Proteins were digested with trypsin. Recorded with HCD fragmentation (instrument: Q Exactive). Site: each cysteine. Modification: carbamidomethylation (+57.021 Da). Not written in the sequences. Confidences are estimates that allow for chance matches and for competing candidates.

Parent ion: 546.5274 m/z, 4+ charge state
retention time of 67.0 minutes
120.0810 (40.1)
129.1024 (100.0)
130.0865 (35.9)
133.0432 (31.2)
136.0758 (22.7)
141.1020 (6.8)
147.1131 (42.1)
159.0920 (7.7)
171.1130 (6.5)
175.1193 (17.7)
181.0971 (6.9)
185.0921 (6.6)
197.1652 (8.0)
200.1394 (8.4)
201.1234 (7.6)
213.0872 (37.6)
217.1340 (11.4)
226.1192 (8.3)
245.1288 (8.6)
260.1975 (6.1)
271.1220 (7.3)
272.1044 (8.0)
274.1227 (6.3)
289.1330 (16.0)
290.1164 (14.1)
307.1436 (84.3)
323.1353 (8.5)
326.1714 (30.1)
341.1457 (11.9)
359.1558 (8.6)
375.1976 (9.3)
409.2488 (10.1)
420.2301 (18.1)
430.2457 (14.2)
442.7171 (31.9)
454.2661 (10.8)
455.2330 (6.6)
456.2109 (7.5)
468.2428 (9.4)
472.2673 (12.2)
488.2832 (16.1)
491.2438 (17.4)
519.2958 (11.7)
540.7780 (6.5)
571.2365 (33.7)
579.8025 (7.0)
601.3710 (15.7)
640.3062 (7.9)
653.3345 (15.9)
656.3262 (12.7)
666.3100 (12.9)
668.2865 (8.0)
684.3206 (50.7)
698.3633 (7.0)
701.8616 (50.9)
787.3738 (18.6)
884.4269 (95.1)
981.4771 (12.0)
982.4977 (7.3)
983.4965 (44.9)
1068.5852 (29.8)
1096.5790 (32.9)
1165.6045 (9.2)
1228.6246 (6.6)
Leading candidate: DDKPDLPPFARPEADVLCK, very strong
Modifications: only the fixed ones | Mass error: +3.5 ppm | Bond coverage: 11 of 18 | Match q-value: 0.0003 | Observed mass: 2182.080 Da
Interpreted peaks: y1 at 147.1131, y2 at 307.1436, y3 at 420.2301, y4 at 519.2958, y10^2 at 579.8025, y11^2 at 653.3345, y12^2 at 701.8616, y12^3 at 468.2428, b3 at 359.1558, b4 at 456.2109, b5 at 571.2365, b6 at 684.3206, y1-H2O at 129.1024, y1-NH3 at 130.0865, y2-H2O at 289.1330, y2-NH3 at 290.1164, b3-H2O at 341.1457, b6-H2O at 666.3100, a6 at 656.3262, int. PDL at 326.1714, int. KPDL at 454.2661, int. PFAR at 472.2673, int. PFARPE at 698.3633, imm(F) at 120.0810, imm(C(cam)) at 133.0432